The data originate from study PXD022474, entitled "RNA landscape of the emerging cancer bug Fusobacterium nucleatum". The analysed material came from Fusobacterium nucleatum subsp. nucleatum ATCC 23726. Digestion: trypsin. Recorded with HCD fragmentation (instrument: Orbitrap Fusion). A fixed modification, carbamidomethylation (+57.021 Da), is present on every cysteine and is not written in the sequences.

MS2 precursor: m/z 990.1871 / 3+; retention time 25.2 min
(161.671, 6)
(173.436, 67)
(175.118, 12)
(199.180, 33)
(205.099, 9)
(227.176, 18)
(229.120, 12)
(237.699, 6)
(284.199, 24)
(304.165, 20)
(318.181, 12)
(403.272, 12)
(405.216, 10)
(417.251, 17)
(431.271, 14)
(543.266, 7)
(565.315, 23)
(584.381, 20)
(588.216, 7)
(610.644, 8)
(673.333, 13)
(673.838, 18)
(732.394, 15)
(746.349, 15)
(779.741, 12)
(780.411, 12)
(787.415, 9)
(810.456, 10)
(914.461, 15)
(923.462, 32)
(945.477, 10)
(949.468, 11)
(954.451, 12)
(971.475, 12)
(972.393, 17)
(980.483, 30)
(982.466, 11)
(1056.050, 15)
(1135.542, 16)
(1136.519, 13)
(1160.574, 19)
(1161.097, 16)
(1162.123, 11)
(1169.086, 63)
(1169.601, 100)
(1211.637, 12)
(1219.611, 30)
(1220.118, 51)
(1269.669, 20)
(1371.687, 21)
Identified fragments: 584.38 y5, 810.46 y7, 1169.60 y23 2+, 1220.12 y24 2+, 1269.67 y25 2+, 1371.69 y27 2+, 227.18 b2, 284.20 b3, 431.27 b4, 1160.57 y23-H2O 2+, 1161.10 y23-NH3 2+, 199.18 a2, 403.27 a4, 304.17 internal GFV, 405.22 internal GFVT, 417.25 internal IGFV
Proposed peptides:
- IIGFVTPESGSGGEGEGKGN[+0.9840]RKPEPLNIK 0.40